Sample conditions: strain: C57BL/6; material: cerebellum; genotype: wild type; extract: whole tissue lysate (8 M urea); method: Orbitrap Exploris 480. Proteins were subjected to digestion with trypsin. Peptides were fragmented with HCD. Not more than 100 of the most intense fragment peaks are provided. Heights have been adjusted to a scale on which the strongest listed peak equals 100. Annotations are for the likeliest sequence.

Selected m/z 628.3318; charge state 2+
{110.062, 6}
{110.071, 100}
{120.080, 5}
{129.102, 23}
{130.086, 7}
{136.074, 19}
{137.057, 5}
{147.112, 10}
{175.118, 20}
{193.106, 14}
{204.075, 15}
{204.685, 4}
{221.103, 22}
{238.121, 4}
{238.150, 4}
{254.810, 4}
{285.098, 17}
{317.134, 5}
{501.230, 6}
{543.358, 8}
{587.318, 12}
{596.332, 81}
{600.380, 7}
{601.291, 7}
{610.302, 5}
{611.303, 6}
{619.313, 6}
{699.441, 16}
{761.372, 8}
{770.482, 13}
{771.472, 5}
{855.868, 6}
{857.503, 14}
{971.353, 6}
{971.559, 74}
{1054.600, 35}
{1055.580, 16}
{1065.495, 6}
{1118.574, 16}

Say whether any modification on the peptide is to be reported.
Reportable modification: yes; oxidation on M2.

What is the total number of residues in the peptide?
A total of 12 residues.

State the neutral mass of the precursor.
Multiplying (m/z − 1.00728) by 2 gives a neutral mass of 1254.649 Da.

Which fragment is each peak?
y1 = 175.118, y5 = 543.358, y7 = 699.441, y8 = 770.482, y9 = 857.503, y10 = 971.559, y11 = 1118.574, b2 = 285.098, b2-CH4SO = 221.103, p-CH4SO(2+) = 596.332, p-H2O(2+) = 619.313, imm. H = 110.071

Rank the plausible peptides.
HM(+15.99)NSAGVLAALR
Match confidence: very high, 99%
Alternatives: none found

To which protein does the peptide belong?
3'(2'),5'-bisphosphate nucleotidase 1 (Bpnt1, Q9Z0S1, Mus musculus), residues 278 to 289.

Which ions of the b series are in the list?
b2.